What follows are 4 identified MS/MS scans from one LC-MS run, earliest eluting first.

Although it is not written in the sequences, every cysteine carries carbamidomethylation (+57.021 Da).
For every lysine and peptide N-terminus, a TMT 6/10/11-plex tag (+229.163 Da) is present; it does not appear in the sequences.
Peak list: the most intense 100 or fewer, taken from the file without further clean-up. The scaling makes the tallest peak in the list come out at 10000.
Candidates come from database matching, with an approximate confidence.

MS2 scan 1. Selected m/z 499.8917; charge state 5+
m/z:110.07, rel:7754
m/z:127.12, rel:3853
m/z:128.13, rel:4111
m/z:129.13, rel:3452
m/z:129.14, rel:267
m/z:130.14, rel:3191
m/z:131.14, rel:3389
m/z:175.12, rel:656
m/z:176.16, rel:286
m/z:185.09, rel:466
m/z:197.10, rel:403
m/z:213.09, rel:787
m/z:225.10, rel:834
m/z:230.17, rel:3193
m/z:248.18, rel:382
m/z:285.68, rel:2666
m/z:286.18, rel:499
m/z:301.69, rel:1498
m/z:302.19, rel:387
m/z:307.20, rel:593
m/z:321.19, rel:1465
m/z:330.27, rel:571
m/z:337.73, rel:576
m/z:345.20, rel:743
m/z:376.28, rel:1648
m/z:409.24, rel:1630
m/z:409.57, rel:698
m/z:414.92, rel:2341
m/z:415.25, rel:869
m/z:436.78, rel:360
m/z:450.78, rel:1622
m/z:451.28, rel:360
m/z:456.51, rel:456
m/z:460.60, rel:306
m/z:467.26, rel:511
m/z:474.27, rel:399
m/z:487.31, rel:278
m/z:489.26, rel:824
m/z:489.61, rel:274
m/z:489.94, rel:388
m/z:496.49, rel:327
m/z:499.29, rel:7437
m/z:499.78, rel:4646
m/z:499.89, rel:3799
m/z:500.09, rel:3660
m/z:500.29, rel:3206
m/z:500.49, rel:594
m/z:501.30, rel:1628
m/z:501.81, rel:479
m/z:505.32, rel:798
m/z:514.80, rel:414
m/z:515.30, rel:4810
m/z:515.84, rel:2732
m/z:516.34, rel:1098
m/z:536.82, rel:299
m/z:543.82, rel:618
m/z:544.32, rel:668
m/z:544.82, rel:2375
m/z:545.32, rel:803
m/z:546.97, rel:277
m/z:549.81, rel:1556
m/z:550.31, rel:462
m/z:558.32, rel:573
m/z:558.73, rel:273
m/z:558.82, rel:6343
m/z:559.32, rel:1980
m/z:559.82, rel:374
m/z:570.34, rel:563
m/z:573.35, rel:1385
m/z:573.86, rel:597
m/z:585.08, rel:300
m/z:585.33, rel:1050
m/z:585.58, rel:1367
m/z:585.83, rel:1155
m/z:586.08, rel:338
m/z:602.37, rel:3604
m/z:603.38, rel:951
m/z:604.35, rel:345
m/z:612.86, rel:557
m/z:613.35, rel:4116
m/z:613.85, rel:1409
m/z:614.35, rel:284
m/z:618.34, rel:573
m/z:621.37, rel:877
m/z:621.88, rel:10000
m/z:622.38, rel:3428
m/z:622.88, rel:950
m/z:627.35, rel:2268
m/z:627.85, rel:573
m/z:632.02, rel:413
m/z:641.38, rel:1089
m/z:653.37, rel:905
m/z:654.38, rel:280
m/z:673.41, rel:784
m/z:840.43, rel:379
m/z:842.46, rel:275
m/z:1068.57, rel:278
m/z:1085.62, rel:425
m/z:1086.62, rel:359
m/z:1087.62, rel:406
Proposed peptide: SKPEESHPDKAPEK
Confidence in the match: firm
Calculated mass: 2494.4203 Da; Error: +0.7 ppm; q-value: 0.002
Fragment assignments:
621.88 y7(2+)
110.07 imm H
558.82 b6(2+)
515.30 b5(2+)
128.13 tag reporter
127.12 tag reporter
499.89 p(5+)
500.09 p(5+)+i
602.37 y3
129.13 tag reporter
622.38 y7(2+)+i
131.14 tag reporter
500.29 p(5+)+2i
230.17 whole tag
130.14 tag reporter
515.84 y5(2+)
414.92 y7(3+)
627.35 b7(2+)
559.32 b6(2+)+i
376.28 y1
450.78 b4(2+)
549.81 b6-H2O(2+)
301.69 y3(2+)
573.35 y6(2+)
516.34 y5(2+)+i
641.38 int. PDKA
603.38 y3+i
622.88 y7(2+)+2i
415.25 y7(3+)+i
225.10 int. SH
489.26 b9(3+)
505.32 y2
213.09 int. PD
673.41 y4
573.86 y6(2+)+i
337.73 b2(2+)
627.85 b7(2+)+i
618.34 b7-H2O(2+)
570.34 int. PDK
185.09 int. PD-CO
550.31 b6-H2O(2+)+i
632.02 b11(3+)
197.10 int. SH-CO
302.19 y3(2+)+i
559.82 b6(2+)+2i
451.28 b4(2+)+i
496.49 p-NH3(5+)
460.60 y8(3+)
487.31 y2-H2O
489.61 y9(3+)
129.14 tag reporter

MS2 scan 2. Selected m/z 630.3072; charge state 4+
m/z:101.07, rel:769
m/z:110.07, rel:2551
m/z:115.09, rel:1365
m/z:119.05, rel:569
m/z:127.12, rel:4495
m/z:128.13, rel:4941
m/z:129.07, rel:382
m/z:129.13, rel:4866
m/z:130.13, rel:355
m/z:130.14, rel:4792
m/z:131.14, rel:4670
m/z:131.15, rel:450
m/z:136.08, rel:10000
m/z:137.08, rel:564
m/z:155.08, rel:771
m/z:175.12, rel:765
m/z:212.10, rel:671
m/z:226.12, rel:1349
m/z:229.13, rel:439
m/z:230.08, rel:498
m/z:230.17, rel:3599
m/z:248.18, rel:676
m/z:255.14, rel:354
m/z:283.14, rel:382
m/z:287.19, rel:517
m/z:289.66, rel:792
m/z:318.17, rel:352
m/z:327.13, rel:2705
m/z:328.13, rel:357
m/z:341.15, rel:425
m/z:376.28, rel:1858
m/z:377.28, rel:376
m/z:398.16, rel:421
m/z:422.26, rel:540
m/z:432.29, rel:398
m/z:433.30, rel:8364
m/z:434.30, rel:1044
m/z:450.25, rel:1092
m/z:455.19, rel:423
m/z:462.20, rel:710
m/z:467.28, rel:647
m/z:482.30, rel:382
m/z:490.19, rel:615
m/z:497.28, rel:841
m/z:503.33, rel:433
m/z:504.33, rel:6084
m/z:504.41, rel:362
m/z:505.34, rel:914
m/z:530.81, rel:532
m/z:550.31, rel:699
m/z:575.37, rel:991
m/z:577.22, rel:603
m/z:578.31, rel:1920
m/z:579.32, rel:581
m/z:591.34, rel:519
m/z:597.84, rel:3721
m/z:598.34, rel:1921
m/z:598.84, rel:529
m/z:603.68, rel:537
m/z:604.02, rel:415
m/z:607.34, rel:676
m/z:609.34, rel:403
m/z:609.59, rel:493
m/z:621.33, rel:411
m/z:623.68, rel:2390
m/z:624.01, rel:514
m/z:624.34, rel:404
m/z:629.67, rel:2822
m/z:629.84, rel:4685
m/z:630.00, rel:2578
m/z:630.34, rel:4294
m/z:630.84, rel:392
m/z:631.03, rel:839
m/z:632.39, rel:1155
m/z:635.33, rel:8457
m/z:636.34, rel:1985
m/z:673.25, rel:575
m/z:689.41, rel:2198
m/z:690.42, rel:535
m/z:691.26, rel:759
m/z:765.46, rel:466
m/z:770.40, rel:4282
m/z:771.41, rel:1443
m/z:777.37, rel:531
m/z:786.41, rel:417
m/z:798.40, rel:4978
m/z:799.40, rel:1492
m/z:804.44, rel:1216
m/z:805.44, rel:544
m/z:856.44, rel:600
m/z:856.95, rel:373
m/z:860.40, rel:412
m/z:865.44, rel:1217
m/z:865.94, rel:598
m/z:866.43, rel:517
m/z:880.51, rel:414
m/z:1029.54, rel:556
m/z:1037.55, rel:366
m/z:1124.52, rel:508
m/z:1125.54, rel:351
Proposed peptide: GYQGYPGGDYSGGPQDGGAAGK as its M+1 isotope
Confidence in the match: firm
Calculated mass: 2516.1974 Da; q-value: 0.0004
Fragment assignments:
136.08 imm Y
635.33 b4
433.30 y2
504.33 y3
798.40 b5
128.13 tag reporter
129.13 tag reporter
130.14 tag reporter
131.14 tag reporter
127.12 tag reporter
770.40 a5
230.17 whole tag
327.13 int. PGGD
689.41 y6
636.34 b4+i
578.31 b3
376.28 y1
799.40 b5+i
771.41 a5+i
226.12 int. PQ
804.44 y7
632.39 y5
450.25 b2
434.30 y2+i
575.37 y4
505.34 y3+i
155.08 int. PG
101.07 imm Q
550.31 a3
607.34 a4
212.10 int. PGG
490.19 int. PGGDY
577.22 int. PGGDYS
579.32 b3+i
137.08 imm Y+i
1029.54 y9
805.44 y7+i
422.26 a2
690.42 y6+i
287.19 b1
1124.52 b9
230.08 int. GGD
131.15 tag reporter
341.15 int. PQD
455.19 int. PQDGG
398.16 int. GPQD
786.41 y7-H2O
860.40 y17(2+)
283.14 int. GPQ
129.07 int. GA
377.28 y1+i
328.13 int. PGGD+i
130.13 tag reporter
1125.54 b9+i

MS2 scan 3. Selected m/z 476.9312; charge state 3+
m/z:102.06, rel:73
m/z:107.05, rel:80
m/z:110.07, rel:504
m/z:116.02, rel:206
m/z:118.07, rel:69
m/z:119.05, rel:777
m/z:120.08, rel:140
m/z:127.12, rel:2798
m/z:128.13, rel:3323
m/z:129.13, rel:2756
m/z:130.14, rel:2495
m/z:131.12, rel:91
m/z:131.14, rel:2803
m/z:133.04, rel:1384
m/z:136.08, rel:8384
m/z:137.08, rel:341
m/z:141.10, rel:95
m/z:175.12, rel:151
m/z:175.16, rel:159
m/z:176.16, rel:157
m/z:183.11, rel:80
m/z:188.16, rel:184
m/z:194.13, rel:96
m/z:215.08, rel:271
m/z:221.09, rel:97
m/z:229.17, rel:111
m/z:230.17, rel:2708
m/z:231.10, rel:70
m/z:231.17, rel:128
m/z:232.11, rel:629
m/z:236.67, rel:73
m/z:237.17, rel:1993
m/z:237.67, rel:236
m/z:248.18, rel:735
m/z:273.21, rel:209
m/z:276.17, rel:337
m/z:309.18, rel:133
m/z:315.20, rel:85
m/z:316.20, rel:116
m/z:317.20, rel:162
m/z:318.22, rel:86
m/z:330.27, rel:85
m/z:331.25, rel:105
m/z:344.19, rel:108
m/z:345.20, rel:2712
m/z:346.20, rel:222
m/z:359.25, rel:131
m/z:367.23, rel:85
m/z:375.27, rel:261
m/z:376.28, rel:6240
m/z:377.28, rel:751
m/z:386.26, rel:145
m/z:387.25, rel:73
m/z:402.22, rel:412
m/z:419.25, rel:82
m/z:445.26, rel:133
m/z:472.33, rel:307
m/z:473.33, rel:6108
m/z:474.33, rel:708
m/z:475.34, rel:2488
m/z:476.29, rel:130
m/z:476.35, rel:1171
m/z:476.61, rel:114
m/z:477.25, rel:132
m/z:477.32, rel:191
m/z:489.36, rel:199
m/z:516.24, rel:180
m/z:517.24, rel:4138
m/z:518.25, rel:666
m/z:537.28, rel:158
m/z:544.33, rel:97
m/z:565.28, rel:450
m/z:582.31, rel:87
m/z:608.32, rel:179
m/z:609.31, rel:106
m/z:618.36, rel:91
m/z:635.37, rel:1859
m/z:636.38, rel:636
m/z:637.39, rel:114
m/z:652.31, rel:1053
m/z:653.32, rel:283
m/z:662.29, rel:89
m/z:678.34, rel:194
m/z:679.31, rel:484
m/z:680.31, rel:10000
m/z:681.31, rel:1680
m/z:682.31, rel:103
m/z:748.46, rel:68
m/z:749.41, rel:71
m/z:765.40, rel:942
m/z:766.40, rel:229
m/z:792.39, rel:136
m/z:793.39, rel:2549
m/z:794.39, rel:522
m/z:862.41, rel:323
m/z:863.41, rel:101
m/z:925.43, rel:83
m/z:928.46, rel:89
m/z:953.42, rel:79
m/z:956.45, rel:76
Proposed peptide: N(+0.98)GYDIYPK
Confidence in the match: firm
Calculated mass: 1427.7702 Da; Error: +1.1 ppm; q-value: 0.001
Fragment assignments:
680.31 b4
136.08 imm Y
376.28 y1
473.33 y2
128.13 tag reporter
131.14 tag reporter
127.12 tag reporter
129.13 tag reporter
345.20 b1
230.17 whole tag
793.39 b5
130.14 tag reporter
237.17 y2(2+)
681.31 b4+i
652.31 a4
765.40 a5
377.28 y1+i
474.33 y2+i
794.39 b5+i
565.28 b3
402.22 b2
137.08 imm Y+i
653.32 a4+i
237.67 y2(2+)+i
766.40 a5+i
346.20 b1+i
317.20 a1
537.28 a3
359.25 y1-NH3
231.17 whole tag+i
682.31 b4+2i
928.46 a6
662.29 b4-H2O
956.45 b6

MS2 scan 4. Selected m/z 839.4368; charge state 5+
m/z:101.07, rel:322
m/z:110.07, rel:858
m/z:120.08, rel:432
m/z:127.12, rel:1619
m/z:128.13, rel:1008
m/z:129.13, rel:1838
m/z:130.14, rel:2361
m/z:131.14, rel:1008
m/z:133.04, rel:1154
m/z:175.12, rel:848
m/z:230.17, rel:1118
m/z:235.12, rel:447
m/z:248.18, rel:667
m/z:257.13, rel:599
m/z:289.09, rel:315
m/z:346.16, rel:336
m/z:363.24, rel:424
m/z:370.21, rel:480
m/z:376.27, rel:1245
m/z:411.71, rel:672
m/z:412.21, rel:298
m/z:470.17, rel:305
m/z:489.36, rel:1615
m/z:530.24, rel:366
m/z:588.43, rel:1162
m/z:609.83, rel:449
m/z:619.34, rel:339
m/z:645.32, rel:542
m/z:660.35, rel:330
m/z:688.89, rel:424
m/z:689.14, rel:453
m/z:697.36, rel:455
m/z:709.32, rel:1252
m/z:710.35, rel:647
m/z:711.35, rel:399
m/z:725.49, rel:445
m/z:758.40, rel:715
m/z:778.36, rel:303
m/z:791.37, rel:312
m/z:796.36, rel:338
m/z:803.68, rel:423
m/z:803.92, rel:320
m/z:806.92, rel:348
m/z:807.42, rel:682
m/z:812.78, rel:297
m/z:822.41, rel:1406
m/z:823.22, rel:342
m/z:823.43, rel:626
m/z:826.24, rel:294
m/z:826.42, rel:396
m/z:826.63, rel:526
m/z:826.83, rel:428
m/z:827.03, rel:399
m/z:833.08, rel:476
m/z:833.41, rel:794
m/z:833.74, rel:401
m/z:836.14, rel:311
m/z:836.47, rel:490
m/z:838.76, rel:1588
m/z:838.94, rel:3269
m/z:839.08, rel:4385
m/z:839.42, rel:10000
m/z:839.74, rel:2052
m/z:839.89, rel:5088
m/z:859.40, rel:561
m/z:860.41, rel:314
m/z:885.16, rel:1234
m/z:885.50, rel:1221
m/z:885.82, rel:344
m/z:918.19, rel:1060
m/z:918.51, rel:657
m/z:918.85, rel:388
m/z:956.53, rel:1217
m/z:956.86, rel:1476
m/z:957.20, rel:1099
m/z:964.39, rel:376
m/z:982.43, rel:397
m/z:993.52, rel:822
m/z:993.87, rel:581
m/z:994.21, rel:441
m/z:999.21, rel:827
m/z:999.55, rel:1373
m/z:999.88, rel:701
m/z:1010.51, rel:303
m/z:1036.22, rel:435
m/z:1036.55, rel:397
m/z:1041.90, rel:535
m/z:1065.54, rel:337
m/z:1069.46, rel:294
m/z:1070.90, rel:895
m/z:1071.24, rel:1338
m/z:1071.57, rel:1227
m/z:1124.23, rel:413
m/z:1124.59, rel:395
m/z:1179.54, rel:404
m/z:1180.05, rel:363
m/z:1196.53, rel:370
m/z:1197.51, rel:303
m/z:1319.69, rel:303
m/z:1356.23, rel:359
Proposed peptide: M(+15.99)MSNLCSQQDVFSGKIKDCCEKPIVER as its M+1 isotope
Confidence in the match: good
Calculated mass: 4191.1430 Da; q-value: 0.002
Fragment assignments:
130.14 tag reporter
129.13 tag reporter
127.12 tag reporter
956.86 y18(3+)+i
822.41 b5
999.55 y19(3+)+i
1071.24 y21(3+)+i
709.32 b4
885.16 y16(3+)
1071.57 y21(3+)+2i
956.53 y18(3+)
133.04 imm C(cam)
230.17 whole tag
957.20 y18(3+)+2i
918.19 y17(3+)
131.14 tag reporter
128.13 tag reporter
1070.90 y21(3+)
175.12 y1
999.21 y19(3+)
758.40 b5-CH4SO
999.88 y19(3+)+2i
710.35 y9(2+)
645.32 b4-CH4SO
1041.90 y20(3+)
120.08 imm F
1124.23 y22(3+)
1179.54 b8-H2O
982.43 b6
101.07 imm Q
1197.51 b8
1069.46 b7

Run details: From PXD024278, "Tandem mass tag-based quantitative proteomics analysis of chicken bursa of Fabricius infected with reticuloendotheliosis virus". organism=Gallus gallus. Recorded for this sample: strain: specific-pathogen-free chicken; material: bursa of Fabricius; fraction: 8. The proteins underwent trypsin digestion. Instrument: Q Exactive Plus, HCD.